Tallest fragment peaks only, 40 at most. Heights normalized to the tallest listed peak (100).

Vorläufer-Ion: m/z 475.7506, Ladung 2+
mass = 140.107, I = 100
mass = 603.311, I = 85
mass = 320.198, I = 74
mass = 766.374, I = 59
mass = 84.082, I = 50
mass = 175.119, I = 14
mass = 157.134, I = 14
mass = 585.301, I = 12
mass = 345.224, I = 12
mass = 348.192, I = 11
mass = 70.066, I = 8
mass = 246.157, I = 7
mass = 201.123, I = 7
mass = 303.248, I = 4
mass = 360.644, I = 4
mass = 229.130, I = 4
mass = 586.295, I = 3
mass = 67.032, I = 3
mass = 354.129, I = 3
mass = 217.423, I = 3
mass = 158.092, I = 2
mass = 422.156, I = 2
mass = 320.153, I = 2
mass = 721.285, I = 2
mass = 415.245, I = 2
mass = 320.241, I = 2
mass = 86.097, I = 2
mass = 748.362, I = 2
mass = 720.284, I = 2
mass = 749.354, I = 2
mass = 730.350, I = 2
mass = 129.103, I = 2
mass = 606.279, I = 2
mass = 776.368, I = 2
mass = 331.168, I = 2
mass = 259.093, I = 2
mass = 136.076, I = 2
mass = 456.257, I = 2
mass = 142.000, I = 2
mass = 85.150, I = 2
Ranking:
#1 K[+56.0262]YEEVAR 85%
Elemental formula: C42H67N11O14 | Error: -0.3 ppm | Cleavages seen: 5 of 6 | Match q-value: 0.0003
Interpreted peaks: 136.076 Imm-Y, 157.134 a1, 158.092 y1-NH3, 175.119 y1, 229.130 y2-NH3, 246.157 y2, 259.093 internal EE, 320.198 a2, 331.168 b2-NH3, 345.224 y3, 348.192 b2, 422.156 internal YEE, 456.257 y4-H2O, 585.301 y5-H2O, 603.311 y5, 606.279 b4, 748.362 y6-H2O, 749.354 y6-NH3, 766.374 y6

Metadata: The material is from Homo sapiens. Sample conditions: strain: U2OS; material: cells (histone gel bands from total extract). Proteins were digested with trypsin. Fragmentation was carried out by HCD, with Q Exactive HF as the instrument.